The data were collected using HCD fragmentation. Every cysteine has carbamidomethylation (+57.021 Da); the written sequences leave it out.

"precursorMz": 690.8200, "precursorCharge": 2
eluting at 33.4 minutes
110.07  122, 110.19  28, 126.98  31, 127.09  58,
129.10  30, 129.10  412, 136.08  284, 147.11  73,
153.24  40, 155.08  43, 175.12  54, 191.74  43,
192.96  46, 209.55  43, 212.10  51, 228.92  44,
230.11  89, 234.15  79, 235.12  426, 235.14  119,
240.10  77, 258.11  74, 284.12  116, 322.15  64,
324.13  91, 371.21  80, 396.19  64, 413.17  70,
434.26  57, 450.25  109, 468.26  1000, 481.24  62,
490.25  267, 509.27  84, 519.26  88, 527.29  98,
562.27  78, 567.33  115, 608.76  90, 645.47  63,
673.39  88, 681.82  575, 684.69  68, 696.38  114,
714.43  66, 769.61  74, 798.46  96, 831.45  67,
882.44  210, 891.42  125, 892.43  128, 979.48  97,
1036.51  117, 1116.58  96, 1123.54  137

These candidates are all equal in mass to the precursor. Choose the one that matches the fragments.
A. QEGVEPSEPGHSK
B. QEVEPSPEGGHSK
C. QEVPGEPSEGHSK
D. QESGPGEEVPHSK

Answer D: QESGPGEEVPHSK. Compare the matched b and y ions: 6 for A, 6 for B, 6 for C and 13 for D.

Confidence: 90%
Peaks accounted for: Imm-H (110.07), internal GP-CO (127.09), y(1)-H2O (129.10), y(1) (147.11), internal GP (155.08), internal GPG (212.10), a(2) (230.11), y(2) (234.15), internal PH (235.12), b(2)-H2O (240.10), b(2) (258.11), internal PGE (284.12), internal PHS (322.15), y(3) (371.21), internal PGEE (413.17), y(4)-H2O (450.25), y(4) (468.26), y(9)-H2O++ (481.24), y(9)++ (490.25), y(11)++ (562.27), y(5) (567.33), b(12)-H2O++ (608.76), precursor-H2O++ (681.82), y(6) (696.38), y(8) (882.44), y(9) (979.48), y(10) (1036.51), y(11) (1123.54)